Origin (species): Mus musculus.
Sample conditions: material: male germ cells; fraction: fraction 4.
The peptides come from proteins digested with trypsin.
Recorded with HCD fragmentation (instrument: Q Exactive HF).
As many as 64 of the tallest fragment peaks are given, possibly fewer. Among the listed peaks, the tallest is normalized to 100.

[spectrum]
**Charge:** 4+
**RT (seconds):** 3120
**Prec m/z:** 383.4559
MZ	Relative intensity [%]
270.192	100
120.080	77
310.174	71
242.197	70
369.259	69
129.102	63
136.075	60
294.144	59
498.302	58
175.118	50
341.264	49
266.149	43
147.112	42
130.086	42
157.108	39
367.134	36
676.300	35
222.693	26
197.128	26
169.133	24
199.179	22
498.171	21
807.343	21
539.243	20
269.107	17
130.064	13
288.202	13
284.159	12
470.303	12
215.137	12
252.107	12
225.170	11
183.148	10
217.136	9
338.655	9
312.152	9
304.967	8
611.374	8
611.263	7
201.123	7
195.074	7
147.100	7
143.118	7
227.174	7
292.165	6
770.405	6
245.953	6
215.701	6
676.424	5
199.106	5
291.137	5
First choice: RLVELLMHNDYK
Posterior probability: 0.99
Modifications: none
Molecular formula: C68H111N19O19S
Error: -5.2 ppm
Backbone bonds with an ion: 8 of 11
Annotated peaks:
- y1-18, 129.102
- y1-17, 130.086
- immonium Y, 136.075
- y1, 147.112
- int LL-28, 199.179
- int LL, 227.174
- a2, 242.197
- int HN, 252.107
- int MH, 269.107
- b2, 270.192
- y2-18, 292.165
- y2, 310.174
- y5^2, 338.655
- a3, 341.264
- int HND, 367.134
- b3, 369.259
- a4, 470.303
- int MHND, 498.171
- b4, 498.302
- y4, 539.243
- y5, 676.300
- y6, 807.343